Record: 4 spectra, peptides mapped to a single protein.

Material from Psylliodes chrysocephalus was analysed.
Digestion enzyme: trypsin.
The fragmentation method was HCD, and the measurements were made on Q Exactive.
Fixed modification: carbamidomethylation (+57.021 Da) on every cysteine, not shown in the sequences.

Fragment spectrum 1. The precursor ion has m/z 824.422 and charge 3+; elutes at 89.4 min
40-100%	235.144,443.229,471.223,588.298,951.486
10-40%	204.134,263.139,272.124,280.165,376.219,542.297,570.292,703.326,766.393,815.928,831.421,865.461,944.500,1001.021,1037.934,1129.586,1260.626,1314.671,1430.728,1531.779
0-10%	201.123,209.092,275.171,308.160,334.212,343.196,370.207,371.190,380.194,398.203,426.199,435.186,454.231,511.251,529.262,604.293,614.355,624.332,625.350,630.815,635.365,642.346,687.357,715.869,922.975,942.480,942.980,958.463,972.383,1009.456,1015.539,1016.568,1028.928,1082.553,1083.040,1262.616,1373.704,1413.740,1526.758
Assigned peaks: y2 (204.13) | y3 (275.17) | y4 (376.22) | y6 (588.30) | y7 (703.33) | y8 (831.42) | y9 (944.50) | y10 (1015.54) | y11 (1129.59) | y12 (1260.63) | y12²⁺ (630.82) | y13 (1373.70) | y13²⁺ (687.36) | y14 (1430.73) | y14²⁺ (715.87) | y15 (1531.78) | y15²⁺ (766.39) | y16²⁺ (815.93) | y17²⁺ (865.46) | y18²⁺ (922.98) | y19²⁺ (951.49) | y20²⁺ (1001.02) | y21²⁺ (1082.55) | b2 (209.09) | b3 (308.16) | b4 (471.22) | b5 (570.29) | b18²⁺ (942.48) | y19-NH3²⁺ (942.98) | a3 (280.17) | a4 (443.23) | a5 (542.30) | VT internal (201.12) | VY-CO internal (235.14) | VY internal (263.14) | VGD internal (272.12) | VGDV internal (371.19) | YVGD internal (435.19)
ID: [-17.0265]-QPVYVGDVVTGIMNAIKDPDTAGK - 0.99

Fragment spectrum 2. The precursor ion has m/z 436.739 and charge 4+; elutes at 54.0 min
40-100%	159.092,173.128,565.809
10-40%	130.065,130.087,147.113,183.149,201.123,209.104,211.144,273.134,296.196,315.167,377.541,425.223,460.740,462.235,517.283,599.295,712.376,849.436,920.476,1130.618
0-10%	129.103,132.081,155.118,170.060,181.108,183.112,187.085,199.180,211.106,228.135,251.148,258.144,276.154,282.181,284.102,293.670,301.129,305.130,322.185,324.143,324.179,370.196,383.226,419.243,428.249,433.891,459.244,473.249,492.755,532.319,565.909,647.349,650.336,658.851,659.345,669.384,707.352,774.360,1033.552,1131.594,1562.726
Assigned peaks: y1 (147.11) | y2 (276.15) | y3 (462.24) | y4 (599.30) | y5 (712.38) | y6 (849.44) | y6²⁺ (425.22) | y7 (920.48) | y7²⁺ (460.74) | y8 (1033.55) | y8²⁺ (517.28) | y9 (1130.62) | y9²⁺ (565.81) | y9³⁺ (377.54) | y10²⁺ (658.85) | b2 (201.12) | b4 (428.25) | y1-H2O (129.10) | y1-NH3 (130.09) | y2-H2O (258.14) | y10-NH3²⁺ (650.34) | y11-NH3²⁺ (707.35) | b2-H2O (183.11) | b3-H2O (296.20) | a2 (173.13) | AH-CO internal (181.11) | PI-CO internal (183.15) | AH internal (209.10) | PI internal (211.14) | LN internal (228.14) | HL internal (251.15) | NW-CO internal (273.13) | PIA internal (282.18) | NW internal (301.13) | SLN internal (315.17) | IAH internal (322.19) | HW internal (324.14) | PIAH internal (419.24) | AHLH internal (459.24) | PIAHLH internal (669.38) | Imm-W (159.09)
ID: LSLNWPIAHLHWEK - 0.99

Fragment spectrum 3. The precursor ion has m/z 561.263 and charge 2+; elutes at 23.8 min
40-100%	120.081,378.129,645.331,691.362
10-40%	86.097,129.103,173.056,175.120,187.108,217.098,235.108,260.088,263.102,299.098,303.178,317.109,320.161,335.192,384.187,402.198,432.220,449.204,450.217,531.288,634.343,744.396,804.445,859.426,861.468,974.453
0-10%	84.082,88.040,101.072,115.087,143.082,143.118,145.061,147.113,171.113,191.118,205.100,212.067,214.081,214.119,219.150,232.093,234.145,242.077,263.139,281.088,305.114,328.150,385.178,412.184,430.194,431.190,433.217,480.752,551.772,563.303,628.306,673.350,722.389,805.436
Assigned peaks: y1 (175.12) | y3 (303.18) | y4 (432.22) | y5 (531.29) | y6 (645.33) | y7 (744.40) | y8 (859.43) | y9 (974.45) | b2 (263.10) | b3 (378.13) | y6-NH3 (628.31) | a2 (235.11) | VN internal (214.12) | Imm-D (88.04) | Imm-F (120.08)
ID: FDDVNVEGAR - 0.99
Probable second peptide in the scan: DGSGIGAIDTSK, 2+, precursor 560.78. Ions: y1 (147.11) | b2 (173.06) | y2 (234.15) | b3 (260.09) | b4 (317.11) | y3 (335.19) | b5 (430.19) | y4 (450.22) | y5 (563.30) | y6 (634.34) | y7 (691.36) | y8 (804.45) | y9 (861.47)

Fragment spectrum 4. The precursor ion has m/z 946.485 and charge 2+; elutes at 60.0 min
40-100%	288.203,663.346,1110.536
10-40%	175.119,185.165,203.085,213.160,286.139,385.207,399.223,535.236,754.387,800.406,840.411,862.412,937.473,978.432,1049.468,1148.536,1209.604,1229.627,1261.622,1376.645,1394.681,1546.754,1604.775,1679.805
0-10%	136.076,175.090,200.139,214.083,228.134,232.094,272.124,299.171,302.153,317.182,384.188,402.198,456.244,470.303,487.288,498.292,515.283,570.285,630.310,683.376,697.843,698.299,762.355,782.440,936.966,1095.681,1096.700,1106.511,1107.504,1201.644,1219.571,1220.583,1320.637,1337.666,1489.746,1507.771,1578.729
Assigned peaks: y1 (175.12) | y2 (288.20) | y5 (663.35) | y6 (800.41) | y8 (1110.54) | y9 (1209.60) | y10 (1337.67) | y11 (1394.68) | y11²⁺ (697.84) | y12 (1507.77) | y12²⁺ (754.39) | y14 (1679.81) | y14²⁺ (840.41) | b2 (213.16) | b4 (385.21) | b5 (498.29) | b7 (683.38) | b8 (782.44) | b11 (1229.63) | b13 (1489.75) | b14 (1604.78) | y10-NH3 (1320.64) | a2 (185.17) | QV-CO internal (200.14) | QV internal (228.13) | VGD internal (272.12) | GDL internal (286.14) | LGQ internal (299.17) | Imm-Y (136.08)
ID: LVGDLGQVYFHPYDLR - 0.99

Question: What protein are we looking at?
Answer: NADH dehydrogenase [ubiquinone] 1 alpha subcomplex subunit 9, mitochondrial (PSYICH_LOCUS11014, A0A9P0GI26).

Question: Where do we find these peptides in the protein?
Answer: LVGDLGQVYFHPYDLR (96-111), FDDVNVEGAR (141-150), QPVYVGDVVTGIMNAIKDPDTAGK (248-271), LSLNWPIAHLHWEK (323-336).

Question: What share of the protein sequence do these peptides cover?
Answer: That is 64 of 399 residues, so 16%.